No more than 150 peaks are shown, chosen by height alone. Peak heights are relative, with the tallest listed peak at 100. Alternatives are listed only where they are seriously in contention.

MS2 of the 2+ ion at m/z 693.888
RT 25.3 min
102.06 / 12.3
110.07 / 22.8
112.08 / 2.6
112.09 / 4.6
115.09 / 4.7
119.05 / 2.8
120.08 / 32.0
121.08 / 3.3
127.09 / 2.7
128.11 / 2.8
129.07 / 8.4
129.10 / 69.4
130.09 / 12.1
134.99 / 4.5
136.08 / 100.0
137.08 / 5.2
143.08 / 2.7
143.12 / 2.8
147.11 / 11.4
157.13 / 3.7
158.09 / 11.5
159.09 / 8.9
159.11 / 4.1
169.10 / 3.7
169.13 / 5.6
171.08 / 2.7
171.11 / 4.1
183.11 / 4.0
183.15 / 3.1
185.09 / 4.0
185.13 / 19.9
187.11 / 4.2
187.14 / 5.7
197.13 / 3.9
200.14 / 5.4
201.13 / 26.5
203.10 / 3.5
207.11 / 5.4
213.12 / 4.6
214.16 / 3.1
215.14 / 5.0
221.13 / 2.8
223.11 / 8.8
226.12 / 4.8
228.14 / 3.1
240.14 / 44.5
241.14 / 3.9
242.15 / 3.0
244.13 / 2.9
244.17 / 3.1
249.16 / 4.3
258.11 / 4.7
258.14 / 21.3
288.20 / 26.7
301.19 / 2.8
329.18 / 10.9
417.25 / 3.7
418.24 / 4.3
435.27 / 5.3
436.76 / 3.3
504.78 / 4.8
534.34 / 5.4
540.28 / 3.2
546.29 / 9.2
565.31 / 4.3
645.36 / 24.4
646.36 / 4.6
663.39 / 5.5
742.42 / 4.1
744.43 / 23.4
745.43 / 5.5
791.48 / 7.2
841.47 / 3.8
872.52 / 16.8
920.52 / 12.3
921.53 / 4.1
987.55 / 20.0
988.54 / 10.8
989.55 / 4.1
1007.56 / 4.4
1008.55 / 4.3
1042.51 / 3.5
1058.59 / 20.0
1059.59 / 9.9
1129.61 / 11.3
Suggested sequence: GSLAADKVVEEIR
Confidence: 99%
Alternative assignments: none found
Modified residues: none | Bond coverage: 9 of 12 | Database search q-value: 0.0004 | From protein: Peroxisomal multifunctional enzyme type 2 (HSD17B4, P51659) | Position in protein: 51-63 | Taxon: Homo sapiens
Peak annotations: 102.06 = E immonium, 112.09 = R-17 immonium, 158.09 = y1-17, 240.14 = b3-18, 241.14 = b3-18+i, 258.11 = internal AAD, 258.14 = b3, 288.20 = y2, 301.19 = a4, 329.18 = b4, 417.25 = y3, 436.76 = y7(2+), 546.29 = y4, 565.31 = y10(2+), 645.36 = y5, 742.42 = b8, 744.43 = y6, 745.43 = y6+i, 872.52 = y7, 987.55 = y8, 1058.59 = y9, 1059.59 = y9+i, 1129.61 = y10

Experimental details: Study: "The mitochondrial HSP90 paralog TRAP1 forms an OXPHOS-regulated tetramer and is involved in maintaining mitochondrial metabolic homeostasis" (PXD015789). Sampled organism(s): Homo sapiens. Conditions of this sample: strain: HEK293T; material: mitochondrial lysate pull-down; treatment: bait: TRAP1 ΔStrap (hyperactive ATPase). The peptides result from digestion with trypsin. Fragment spectra were generated by HCD and measured on Q Exactive.